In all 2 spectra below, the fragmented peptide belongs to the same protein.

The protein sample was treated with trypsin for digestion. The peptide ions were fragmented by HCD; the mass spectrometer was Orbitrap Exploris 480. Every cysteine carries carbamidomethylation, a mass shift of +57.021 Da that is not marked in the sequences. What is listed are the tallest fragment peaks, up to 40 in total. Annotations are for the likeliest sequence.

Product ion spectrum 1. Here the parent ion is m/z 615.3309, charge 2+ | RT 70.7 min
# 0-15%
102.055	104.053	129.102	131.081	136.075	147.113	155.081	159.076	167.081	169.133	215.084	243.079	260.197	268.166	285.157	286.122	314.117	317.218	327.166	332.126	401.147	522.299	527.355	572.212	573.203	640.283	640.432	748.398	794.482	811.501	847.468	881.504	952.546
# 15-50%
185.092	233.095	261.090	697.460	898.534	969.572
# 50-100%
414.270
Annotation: 147.113 (y1), 260.197 (y2), 317.218 (y3), 414.270 (y4), 527.355 (y5), 640.432 (y6), 697.460 (y7), 811.501 (y8), 898.534 (y9), 969.572 (y10), 261.090 (b2), 332.126 (b3), 129.102 (y1-18), 794.482 (y8-17), 881.504 (y9-17), 952.546 (y10-17), 243.079 (b2-18), 314.117 (b3-18), 401.147 (b4-18), 572.212 (b6-18), 102.055 (a1), 233.095 (a2), 131.081 (internal AS-28), 155.081 (internal PG), 159.076 (internal AS), 268.166 (internal IPG), 285.157 (internal NGL), 104.053 (imm. M)
Potential peptides:
1. EMASNGLIPGIK 0.99

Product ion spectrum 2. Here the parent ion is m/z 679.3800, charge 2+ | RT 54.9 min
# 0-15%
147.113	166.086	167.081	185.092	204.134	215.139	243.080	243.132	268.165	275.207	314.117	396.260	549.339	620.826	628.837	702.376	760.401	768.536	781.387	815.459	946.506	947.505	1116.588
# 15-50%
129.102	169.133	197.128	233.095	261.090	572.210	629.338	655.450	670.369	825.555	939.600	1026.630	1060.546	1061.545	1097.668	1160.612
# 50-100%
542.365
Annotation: 147.113 (y1), 275.207 (y2), 542.365 (y5), 655.450 (y6), 768.536 (y7), 825.555 (y8), 939.600 (y9), 1026.630 (y10), 1097.668 (y11), 549.339 (y11^2), 261.090 (b2), 129.102 (y1-18), 243.080 (b2-18), 314.117 (b3-18), 572.210 (b6-18), 233.095 (a2), 670.369 (precursor-18^2), 268.165 (internal IPG), 396.260 (internal PGIK)
Potential peptides:
1. EMASNGLIPGIKK 0.99

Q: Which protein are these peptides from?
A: Small ribosomal subunit protein uS14 (rpsN, A0A6N2REK5, Bacteroides intestinalis).

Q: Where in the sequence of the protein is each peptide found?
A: EMASNGLIPGIK (84-95), EMASNGLIPGIKK (84-96).

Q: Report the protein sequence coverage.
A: They cover 13% of the protein, 13 of its 99 residues.